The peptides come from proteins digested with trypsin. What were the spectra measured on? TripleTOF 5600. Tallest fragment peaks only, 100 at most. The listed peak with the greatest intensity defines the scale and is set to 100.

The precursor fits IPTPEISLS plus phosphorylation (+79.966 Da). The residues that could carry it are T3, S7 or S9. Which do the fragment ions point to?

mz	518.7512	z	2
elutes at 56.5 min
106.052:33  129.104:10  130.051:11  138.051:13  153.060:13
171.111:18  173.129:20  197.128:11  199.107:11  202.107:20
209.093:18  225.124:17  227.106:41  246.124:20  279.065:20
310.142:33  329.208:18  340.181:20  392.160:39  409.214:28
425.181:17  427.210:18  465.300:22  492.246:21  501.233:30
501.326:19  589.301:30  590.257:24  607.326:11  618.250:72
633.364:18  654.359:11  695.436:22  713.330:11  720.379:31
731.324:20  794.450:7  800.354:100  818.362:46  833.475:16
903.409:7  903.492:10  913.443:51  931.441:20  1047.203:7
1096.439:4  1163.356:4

Judged by b(3) at 392.160, b(5) at 618.250 and b(6) at 731.324, the fit is to T3 and not to S7. T3 fits b(3) at 392.160, b(5) at 618.250 and b(7) at 818.362; the alternative, S9, fails to. The modification is located at T3, i.e. IPT(ph)PEISLS.

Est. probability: 95%
Labelled peaks: 340.181: PEI internal; 392.160: b(3); 590.257: a(5); 618.250: b(5); 633.364: b(6)-H3PO4; 713.330: b(6)-H2O; 720.379: b(7)-H3PO4; 731.324: b(6); 800.354: b(7)-H2O; 818.362: b(7); 833.475: b(8)-H3PO4; 913.443: b(8)-H2O; 931.441: b(8)